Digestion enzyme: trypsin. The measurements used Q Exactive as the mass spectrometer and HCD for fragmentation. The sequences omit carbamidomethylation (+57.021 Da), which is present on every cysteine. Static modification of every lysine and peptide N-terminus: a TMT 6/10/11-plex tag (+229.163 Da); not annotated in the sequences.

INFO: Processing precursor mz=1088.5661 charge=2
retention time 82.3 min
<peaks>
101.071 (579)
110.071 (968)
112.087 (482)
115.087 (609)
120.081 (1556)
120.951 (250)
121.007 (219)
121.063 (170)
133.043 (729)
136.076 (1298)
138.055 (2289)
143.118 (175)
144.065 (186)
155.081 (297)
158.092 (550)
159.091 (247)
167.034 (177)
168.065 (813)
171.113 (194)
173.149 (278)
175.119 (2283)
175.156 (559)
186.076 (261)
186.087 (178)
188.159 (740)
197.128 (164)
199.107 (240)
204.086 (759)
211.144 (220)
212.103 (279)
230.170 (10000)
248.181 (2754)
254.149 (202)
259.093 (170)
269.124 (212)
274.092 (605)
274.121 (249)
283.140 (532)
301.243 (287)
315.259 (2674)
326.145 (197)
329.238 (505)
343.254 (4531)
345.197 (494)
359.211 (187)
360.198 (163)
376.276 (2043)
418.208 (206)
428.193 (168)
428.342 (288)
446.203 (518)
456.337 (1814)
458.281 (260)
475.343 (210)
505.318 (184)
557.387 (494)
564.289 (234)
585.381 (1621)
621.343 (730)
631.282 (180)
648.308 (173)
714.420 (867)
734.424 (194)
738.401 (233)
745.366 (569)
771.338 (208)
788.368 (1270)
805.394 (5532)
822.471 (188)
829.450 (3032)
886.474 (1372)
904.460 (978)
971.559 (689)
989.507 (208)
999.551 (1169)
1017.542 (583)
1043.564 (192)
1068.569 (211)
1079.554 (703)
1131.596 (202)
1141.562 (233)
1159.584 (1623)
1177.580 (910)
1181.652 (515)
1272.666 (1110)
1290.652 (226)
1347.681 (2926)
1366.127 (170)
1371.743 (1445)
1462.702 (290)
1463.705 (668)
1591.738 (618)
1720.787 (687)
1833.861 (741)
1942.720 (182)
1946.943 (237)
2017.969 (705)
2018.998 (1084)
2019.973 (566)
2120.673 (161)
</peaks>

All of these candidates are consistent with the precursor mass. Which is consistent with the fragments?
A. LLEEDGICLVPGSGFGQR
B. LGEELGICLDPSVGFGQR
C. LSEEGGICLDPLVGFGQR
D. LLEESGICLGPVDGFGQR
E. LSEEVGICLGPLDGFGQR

LLEEDGICLVPGSGFGQR, candidate A. Matched b and y fragment ions: 23 for A, 5 for B, 5 for C, 13 for D and 5 for E.

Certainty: very high
Peak annotations: {"cleaved tag": 230.17, "y8": 805.39, "b1": 343.25, "b5": 829.45, "y13": 1347.68, "a1": 315.26, "y1": 175.12, "b2": 456.34, "b8": 1159.58, "b3": 585.38, "imm(F)": 120.08, "b10": 1371.74, "b6": 886.47, "y8-NH3": 788.37, "b7": 999.55, "b9": 1272.67, "y9": 904.46, "y11": 1177.58, "b4": 714.42, "y17": 1833.86, "imm(C(cam))": 133.04, "precursor-H2O²⁺": 1079.55, "a7": 971.56, "y16": 1720.79, "y15": 1591.74, "y10": 1017.54, "imm(Q)": 101.07, "y1-NH3": 158.09, "int PGSGF": 446.20, "a3": 557.39, "imm(R-NH3)": 112.09, "int PG": 155.08, "y14": 1462.70, "a2": 428.34, "int IC": 274.12, "y5": 564.29, "b8-H2O": 1141.56, "y12": 1290.65, "a8": 1131.60, "int VPG": 254.15, "int GI": 171.11, "int GQ": 186.09, "int GI-CO": 143.12, "int EE": 259.09, "int VP": 197.13, "y3": 360.20}